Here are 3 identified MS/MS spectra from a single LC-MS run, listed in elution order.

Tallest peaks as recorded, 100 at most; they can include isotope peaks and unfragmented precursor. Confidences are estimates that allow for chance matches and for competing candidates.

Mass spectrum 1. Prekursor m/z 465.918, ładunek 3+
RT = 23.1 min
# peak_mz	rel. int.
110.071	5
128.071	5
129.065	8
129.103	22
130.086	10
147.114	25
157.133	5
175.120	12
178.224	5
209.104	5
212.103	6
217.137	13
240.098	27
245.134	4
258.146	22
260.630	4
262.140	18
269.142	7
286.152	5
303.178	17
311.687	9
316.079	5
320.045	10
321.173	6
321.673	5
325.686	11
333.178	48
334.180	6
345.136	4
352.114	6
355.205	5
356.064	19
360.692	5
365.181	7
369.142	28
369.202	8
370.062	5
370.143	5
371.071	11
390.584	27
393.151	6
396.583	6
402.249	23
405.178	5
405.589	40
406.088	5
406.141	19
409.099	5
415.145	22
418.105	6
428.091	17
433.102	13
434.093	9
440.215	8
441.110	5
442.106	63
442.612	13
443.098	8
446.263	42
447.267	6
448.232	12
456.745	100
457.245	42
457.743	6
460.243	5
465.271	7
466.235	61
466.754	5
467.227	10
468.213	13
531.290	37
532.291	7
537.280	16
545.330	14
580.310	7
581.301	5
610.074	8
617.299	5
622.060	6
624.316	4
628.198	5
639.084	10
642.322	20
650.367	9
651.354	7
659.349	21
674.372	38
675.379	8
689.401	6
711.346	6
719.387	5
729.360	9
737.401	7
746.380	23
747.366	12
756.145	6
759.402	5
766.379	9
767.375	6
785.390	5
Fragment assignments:
175.12 → y1 +R
303.18 → y2 +Q
402.25 → y3 +V
531.29 → y4 +E
659.35 → y5 +Q
746.38 → y6 +S
537.28 → b5
269.14 → b5++
650.37 → b6 +L
325.69 → b6++
737.40 → b7 +S
369.20 → b7++
286.15 → y2-NH3
642.32 → y5-NH3
321.17 → y5-H2O++
729.36 → y6-NH3
365.18 → y6-NH3++
260.63 → b5-NH3++
719.39 → b7-H2O
360.69 → b7-NH3++
460.24 → precursor-NH3+++
110.07 → immonium H
321.67 → y5-H2O++ isotope
532.29 → y4 isotope
What it could be:
- KAHAELSQEVQR [0.99]
Explained intensity: 20%
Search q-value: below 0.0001
Measured neutral mass: 1394.732 Da
Probably co-isolated: QQEVIADK, 2+, precursor 465.75. Ions: y1 147.11, y2 262.14, y3 333.18, y4 446.26, y5 545.33, y6 674.37

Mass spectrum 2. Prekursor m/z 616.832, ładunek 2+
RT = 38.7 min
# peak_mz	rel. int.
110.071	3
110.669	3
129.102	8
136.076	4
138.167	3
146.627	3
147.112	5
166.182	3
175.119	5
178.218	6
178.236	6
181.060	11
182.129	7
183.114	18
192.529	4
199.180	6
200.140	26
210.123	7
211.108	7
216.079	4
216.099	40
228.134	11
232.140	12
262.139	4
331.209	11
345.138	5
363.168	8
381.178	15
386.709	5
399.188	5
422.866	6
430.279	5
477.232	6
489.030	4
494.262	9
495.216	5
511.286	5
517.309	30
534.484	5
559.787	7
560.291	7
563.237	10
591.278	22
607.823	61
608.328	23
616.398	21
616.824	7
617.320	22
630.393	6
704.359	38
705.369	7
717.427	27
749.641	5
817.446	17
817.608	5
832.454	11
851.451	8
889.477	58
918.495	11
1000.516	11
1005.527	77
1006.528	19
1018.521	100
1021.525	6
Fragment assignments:
147.11 → y1 +K
262.14 → y2 +D
477.23 → y4 +NT
591.28 → y5 +N
704.36 → y6 +I
817.45 → y7 +L
918.50 → y8 +T
1005.53 → y9 +S
228.13 → b2 +QV
129.10 → y1-H2O
494.26 → y9-H2O++
210.12 → b2-H2O
211.11 → b2-NH3
399.19 → b4-NH3
511.29 → b5-H2O
200.14 → a2
607.82 → precursor-H2O++
608.33 → precursor-H2O++ isotope
1006.53 → y9 isotope
What it could be:
- QVSTLINNTDK [0.99]
Explained intensity: 39%
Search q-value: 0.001
Protein: Endothelin-converting enzyme 1 (Ece1, Q4PZA2)
Measured neutral mass: 1231.649 Da
Probably co-isolated: SQEGDSISVVGR, 2+, precursor 617.31. Ions: y1 175.12, b2 216.10, y2 232.14, y3 331.21, y4 430.28, y5 517.31, y6 630.39, y7 717.43, y8 832.45, y9 889.48, y10 1018.52

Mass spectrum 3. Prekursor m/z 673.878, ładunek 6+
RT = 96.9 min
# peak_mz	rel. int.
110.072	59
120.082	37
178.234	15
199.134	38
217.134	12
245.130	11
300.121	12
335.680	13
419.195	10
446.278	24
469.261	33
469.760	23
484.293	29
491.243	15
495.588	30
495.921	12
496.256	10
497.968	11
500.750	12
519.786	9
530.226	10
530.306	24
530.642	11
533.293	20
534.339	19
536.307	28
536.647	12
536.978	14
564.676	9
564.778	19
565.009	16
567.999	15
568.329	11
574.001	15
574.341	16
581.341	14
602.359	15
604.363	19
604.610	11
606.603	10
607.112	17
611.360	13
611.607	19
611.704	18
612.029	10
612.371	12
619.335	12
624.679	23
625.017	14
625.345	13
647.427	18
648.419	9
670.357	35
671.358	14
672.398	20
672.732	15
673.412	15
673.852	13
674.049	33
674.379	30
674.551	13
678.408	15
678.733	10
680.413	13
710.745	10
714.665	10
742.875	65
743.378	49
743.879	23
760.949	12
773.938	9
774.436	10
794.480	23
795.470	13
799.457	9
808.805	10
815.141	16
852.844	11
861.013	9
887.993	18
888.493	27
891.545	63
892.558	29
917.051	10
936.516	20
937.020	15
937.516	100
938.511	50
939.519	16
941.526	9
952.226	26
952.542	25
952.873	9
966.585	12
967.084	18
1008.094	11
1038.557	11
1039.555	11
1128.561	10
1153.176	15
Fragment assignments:
533.29 → y5
670.36 → y6 +H
335.68 → y6++
937.52 → y9 +PAV
469.26 → y9++
1038.56 → y10 +T
519.79 → y10++
742.88 → y14++
495.59 → y14+++
484.29 → b4
581.34 → b5 +P
680.41 → b6 +V
941.53 → b8 +NF
536.31 → b14+++
574.00 → b15+++ +L
917.05 → b16++ +L
611.70 → b16+++
966.59 → b17++ +V
678.41 → b18+++ +T
1008.09 → b18-H2O++
300.12 → internal PSD
110.07 → immonium H
120.08 → immonium F
469.76 → y9++ isotope
495.92 → y14+++ isotope
496.26 → y14+++ 2nd isotope
536.65 → b14+++ isotope
536.98 → b14+++ 2nd isotope
574.34 → b15+++ isotope
671.36 → y6 isotope
743.38 → y14++ isotope
743.88 → y14++ 2nd isotope
938.51 → y9 isotope
939.52 → y9 2nd isotope
967.08 → b17++ isotope
1039.56 → y10 isotope
What it could be:
- LRVDPVNFKLLSHSLLVTLASHLPSDFTPAVHASLDK [0.90]
Explained intensity: 45%
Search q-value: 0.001
Protein: Hemoglobin subunit alpha (HBA, P01966)
Measured neutral mass: 4037.224 Da

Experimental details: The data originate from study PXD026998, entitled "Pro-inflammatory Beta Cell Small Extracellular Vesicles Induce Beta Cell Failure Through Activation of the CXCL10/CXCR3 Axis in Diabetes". Organism(s): Mus musculus. Enzyme used for proteolysis: trypsin. Instrument and fragmentation method: Orbitrap Fusion Lumos, HCD.